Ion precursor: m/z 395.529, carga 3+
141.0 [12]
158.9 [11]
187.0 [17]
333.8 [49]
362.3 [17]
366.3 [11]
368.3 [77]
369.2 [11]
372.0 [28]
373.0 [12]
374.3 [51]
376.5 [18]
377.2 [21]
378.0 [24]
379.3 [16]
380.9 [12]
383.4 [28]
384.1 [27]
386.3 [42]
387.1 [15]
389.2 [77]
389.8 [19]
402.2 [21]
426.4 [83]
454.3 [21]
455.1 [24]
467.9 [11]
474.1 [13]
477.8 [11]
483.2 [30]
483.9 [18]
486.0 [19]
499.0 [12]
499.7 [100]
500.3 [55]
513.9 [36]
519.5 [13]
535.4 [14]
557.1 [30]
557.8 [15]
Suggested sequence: ADM[+15.9949]AGALHPSAK
Estimated probability: 99%
Formula: C49H81N15O17S
Calculated mass: 1183.5656 Da
Bonds covered: 5 of 11
Measured neutral mass: 1183.565 Da
Termini: one end was not made by the enzyme
Order taken from the database: A4-G5, A6-H8, P9-K12
What each peak is:
499.7	y10++
426.4	y9++
557.1	y11++
402.2	y4
187.0	b2
362.3	y7++
158.9	a2

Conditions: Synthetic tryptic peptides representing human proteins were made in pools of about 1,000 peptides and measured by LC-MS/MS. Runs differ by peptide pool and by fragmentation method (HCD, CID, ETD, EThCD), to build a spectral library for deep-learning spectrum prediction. Recorded for this sample: run type: standard; material: synthetic tryptic peptide pool. Instrument = Orbitrap Fusion ETD; fragmentation = CID. Fragment masses are of low resolution, good to about 0.5 m/z. No biological sample was used; the peptides were synthesised.